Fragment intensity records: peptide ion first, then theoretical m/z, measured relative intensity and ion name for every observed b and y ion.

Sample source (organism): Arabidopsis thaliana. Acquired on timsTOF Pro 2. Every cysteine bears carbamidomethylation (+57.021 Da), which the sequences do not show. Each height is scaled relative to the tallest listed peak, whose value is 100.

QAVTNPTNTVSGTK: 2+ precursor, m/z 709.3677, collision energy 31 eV
200.103	46	b2
299.171	100	b3
392.214	71	y4
514.262	54	b5
592.330	61	y6
706.373	41	y7
807.421	39	y8
904.473	65	y9
927.453	5	b9
1018.516	22	y10
1119.564	19	y11
1218.632	26	y12

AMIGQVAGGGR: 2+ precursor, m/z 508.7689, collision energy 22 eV
316.169	59	b3
346.183	53	y4
417.220	86	y5
501.249	6	b5
516.289	76	y6
600.317	49	b6
644.347	30	y7
671.354	24	b7
701.369	100	y8
814.453	40	y9

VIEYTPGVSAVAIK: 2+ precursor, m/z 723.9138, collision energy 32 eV
342.202	98	b3
588.372	62	y6
703.366	41	b6
841.514	69	y9
942.562	100	y10
1017.525	74	b10
1105.625	43	y11
1234.668	76	y12
1300.715	45	b13

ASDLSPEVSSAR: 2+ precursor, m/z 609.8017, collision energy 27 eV
420.220	23	y4
474.219	52	b5
745.384	100	y7
832.416	64	y8
945.500	41	y9
1060.527	49	y10

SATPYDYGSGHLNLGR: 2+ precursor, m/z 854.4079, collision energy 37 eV
572.352	72	y5
635.267	93	b6
766.432	51	y7
798.330	91	b7
853.464	54	y8
855.352	22	b8
910.485	80	y9
942.384	100	b9
999.405	82	b10
1136.464	49	b11
1188.576	63	y11
1351.639	75	y12
1448.692	81	y13
1476.675	72	b14

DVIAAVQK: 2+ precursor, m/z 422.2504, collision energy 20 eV
328.187	33	b3
374.240	30	y3
445.277	39	y4
516.314	100	y5
629.398	67	y6

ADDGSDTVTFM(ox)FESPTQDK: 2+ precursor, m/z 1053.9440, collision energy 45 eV
390.198	47	y3
491.246	74	y4
561.179	86	b6
588.299	71	y5
662.226	25	b7
675.331	56	y6
761.295	85	b8
804.373	96	y7
862.342	42	b9
951.442	35	y8
1009.411	51	b10
1098.477	55	y9
1156.446	83	b11
1245.546	32	y10
1346.593	100	y11
1432.557	7	b13
1445.662	45	y12
1546.709	39	y13